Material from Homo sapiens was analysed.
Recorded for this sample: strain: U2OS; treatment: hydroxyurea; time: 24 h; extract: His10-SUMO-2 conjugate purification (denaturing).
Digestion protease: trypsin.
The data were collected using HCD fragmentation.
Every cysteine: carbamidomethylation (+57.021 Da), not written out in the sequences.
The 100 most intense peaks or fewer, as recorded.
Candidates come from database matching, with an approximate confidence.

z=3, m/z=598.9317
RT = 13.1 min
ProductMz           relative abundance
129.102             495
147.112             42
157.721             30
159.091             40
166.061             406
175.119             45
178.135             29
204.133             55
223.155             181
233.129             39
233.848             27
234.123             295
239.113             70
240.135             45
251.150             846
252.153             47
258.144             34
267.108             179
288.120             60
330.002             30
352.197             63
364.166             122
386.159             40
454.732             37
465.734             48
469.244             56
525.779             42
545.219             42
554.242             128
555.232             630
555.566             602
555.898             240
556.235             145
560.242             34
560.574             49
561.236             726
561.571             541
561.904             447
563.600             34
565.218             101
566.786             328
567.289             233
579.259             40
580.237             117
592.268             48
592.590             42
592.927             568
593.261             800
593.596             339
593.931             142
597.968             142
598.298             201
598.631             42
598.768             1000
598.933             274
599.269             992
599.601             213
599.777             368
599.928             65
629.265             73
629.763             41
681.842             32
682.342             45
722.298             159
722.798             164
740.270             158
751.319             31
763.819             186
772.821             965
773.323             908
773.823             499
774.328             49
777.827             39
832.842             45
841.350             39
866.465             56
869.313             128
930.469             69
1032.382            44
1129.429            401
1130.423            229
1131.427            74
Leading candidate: IHTGEKPYECSECGK - probable, 90%
Mods: only the fixed ones
Formula: C74H115N21O27S2
Calculated mass: 1793.7713 Da
Precursor error: +1.1 ppm
Cleavages seen: 12 of 14
Measured neutral mass: 1793.773 Da
Residues whose order the peaks leave open: G4-E5, S11-E12
Annotated peaks: {"129.10": "y1-H2O", "147.11": "y1", "204.13": "y2", "223.16": "a2", "239.11": "int. HT", "240.14": "int. EK-H2O", "251.15": "b2", "252.15": "b2 isotope", "258.14": "int. EK", "288.12": "int. TGE", "352.20": "b3", "364.17": "y3", "454.73": "b8-H2O^2", "561.24": "y14^3", "561.57": "y14^3 isotope", "561.90": "y14^3 2nd isotope", "565.22": "y9^2", "580.24": "y5", "592.93": "precursor-H2O^3", "593.26": "precursor-NH3^3", "593.60": "precursor-NH3^3 isotope", "593.93": "precursor-NH3^3 2nd isotope", "598.93": "precursor^3", "629.27": "y10^2", "629.76": "y10^2 isotope", "722.30": "y12^2", "722.80": "y12^2 isotope", "740.27": "y6", "763.82": "y13-H2O^2", "772.82": "y13^2", "773.32": "y13^2 isotope", "773.82": "y13^2 2nd isotope", "774.33": "y13^2 3rd isotope", "832.84": "y14-NH3^2", "841.35": "y14^2", "869.31": "y7", "1032.38": "y8", "1129.43": "y9", "1130.42": "y9 isotope", "1131.43": "y9 2nd isotope"}